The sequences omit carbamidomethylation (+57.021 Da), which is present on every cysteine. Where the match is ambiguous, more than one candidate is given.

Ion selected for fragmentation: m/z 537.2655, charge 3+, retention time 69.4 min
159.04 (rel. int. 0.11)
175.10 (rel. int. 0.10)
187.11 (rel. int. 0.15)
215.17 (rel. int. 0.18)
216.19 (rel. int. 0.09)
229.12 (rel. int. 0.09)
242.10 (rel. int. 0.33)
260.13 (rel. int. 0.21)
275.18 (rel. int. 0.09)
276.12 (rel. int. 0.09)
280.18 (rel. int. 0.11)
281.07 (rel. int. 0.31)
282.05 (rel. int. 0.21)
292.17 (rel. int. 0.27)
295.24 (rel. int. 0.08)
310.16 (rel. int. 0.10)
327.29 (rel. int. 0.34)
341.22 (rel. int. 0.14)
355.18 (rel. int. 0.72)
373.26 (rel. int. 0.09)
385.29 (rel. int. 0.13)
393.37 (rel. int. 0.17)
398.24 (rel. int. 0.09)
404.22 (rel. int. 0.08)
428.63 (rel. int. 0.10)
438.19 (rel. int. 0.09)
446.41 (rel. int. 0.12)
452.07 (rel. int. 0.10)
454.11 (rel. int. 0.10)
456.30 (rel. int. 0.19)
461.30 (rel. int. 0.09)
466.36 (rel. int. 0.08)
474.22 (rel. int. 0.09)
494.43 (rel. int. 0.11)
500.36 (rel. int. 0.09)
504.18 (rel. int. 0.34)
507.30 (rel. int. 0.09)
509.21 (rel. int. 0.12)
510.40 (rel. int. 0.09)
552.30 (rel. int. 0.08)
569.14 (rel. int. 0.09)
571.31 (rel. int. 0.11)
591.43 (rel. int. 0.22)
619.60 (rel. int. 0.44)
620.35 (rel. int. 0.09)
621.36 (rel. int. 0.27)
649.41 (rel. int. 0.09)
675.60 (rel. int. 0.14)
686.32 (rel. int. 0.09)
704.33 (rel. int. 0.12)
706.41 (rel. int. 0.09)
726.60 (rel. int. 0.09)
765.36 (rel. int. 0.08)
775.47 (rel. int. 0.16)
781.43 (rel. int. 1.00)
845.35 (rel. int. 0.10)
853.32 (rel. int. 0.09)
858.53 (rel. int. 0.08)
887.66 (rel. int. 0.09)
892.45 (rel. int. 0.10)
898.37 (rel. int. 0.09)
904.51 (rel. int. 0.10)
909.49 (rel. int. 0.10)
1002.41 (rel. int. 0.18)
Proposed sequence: no peptide assigned

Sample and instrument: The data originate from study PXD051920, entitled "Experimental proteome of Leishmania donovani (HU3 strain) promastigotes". The sample material stems from Leishmania donovani. Peptides were generated by digestion with trypsin. Data were collected on LTQ Orbitrap Velos. Fragments were measured at unit resolution, so match them within 0.5 m/z.